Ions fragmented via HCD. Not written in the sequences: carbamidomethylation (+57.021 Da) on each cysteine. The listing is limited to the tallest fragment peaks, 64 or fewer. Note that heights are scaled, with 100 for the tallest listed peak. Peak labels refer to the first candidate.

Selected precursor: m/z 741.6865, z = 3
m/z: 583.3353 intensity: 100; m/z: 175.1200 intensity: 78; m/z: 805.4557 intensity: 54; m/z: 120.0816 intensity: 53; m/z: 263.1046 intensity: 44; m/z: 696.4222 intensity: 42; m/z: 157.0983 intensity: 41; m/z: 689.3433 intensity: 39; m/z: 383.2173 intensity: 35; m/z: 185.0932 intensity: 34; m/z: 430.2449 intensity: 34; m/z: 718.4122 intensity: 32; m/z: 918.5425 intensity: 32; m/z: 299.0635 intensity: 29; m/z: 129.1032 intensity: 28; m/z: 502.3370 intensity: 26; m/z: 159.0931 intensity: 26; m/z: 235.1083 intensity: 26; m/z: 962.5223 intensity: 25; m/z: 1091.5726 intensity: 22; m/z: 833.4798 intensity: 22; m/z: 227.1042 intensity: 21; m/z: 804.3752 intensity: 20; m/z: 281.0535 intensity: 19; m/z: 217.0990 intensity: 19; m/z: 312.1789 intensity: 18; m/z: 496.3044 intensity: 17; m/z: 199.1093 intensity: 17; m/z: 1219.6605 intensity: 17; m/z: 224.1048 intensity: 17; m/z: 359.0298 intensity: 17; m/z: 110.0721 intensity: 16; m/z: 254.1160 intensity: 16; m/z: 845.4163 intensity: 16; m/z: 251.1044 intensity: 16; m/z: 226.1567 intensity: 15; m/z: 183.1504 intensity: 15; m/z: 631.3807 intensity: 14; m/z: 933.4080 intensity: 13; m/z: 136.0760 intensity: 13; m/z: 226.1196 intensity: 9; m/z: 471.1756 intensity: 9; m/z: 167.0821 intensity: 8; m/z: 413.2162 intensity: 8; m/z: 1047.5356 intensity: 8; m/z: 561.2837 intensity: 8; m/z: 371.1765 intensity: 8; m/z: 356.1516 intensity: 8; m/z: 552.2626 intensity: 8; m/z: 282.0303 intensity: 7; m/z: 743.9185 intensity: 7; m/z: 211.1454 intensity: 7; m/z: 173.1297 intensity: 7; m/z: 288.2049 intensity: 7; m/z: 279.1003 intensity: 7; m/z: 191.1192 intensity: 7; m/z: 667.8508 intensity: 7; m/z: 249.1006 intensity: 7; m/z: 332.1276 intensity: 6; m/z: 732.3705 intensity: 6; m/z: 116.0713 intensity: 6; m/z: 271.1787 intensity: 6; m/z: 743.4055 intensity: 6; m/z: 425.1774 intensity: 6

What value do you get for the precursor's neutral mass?
In daltons, 2222.038, from (m/z − 1.00728) × 3.

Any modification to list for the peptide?
No, none to report.

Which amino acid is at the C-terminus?
Residue: arginine (R).

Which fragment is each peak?
- y1 +R, 175.1200
- y2 +H, 312.1789
- y3 +A, 383.2173
- y4 +L, 496.3044
- y5 +S, 583.3353
- y6 +I, 696.4222
- y7 +H, 833.4798
- y8 +E, 962.5223
- y9 +E, 1091.5726
- y10 +K, 1219.6605
- y11²⁺ +D, 667.8508
- y12²⁺ +E, 732.3705
- y14²⁺ +PE, 845.4163
- b2 +FD, 263.1046
- b3-H2O, 332.1276
- a2, 235.1083
- int(SP-CO), 157.0983
- int(SP-H2O), 167.0821
- int(SP), 185.0932
- int(PE-CO), 199.1093
- int(PE), 227.1042
- int(PEED), 471.1756
- Imm-H, 110.0721
- Imm-F, 120.0816

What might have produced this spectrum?
FDSPSPEEDKEEHISLAHR
ID confidence: 99%

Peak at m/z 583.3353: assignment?
It is y5 at m/z 583.3353: the last 5 residues (SLAHR), charge 1+.

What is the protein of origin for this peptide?
SH3 domain-containing kinase-binding protein 1 (SH3KBP1, Q96B97), residues 507 to 525.

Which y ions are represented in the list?
y1, y2, y3, y4, y5, y6, y7, y8, y9, y10, y11, y12 and y14.